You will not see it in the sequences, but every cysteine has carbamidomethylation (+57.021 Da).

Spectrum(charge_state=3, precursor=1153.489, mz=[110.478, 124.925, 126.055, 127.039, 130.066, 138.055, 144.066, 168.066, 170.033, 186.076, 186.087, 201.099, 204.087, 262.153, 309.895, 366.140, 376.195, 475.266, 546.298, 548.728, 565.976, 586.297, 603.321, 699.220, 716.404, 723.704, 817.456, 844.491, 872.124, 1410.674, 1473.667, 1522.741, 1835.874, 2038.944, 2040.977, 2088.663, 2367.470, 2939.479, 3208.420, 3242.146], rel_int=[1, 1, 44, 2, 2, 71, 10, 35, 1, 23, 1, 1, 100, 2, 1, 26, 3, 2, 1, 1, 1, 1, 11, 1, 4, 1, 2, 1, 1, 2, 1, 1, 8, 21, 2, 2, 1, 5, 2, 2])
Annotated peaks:
  262.15 y2
  376.20 y3
  475.27 y4
  546.30 y5
  603.32 y6
  716.40 y7
  817.46 y8
  586.30 y6-NH3
  138.06 HexNAc fragment
  144.07 HexNAc fragment
  168.07 HexNAc-2H2O
  186.08 HexNAc-H2O
  204.09 HexNAc
  366.14 HexHexNAc
  1835.87 Y0
  2038.94 Y1
What it could be:
#1 WTNDLGSN[+1622.5816]MTIGAVNSR [90%]
Formula: C138H224N28O72S; Calculated mass: 3457.4448 Da; Matched intensity: 80%; Bonds covered: 7 of 16; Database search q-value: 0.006; From protein: Avidin (AVD, P02701); Taxon: Gallus gallus; Residues the ladder does not order: W1-M9, S16-R17

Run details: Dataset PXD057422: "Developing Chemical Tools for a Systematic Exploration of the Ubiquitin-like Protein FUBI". The sample material stems from Homo sapiens. Conditions of this sample: strain: HEK293T; material: cell lysate pulldown; extract: neutravidin affinity pulldown. Enzymatic digestion was performed using trypsin. Mass spectrometer used: Orbitrap Exploris 480. These are deconvoluted peaks, so an ion of higher charge, the precursor included, can appear at its 1+ m/z.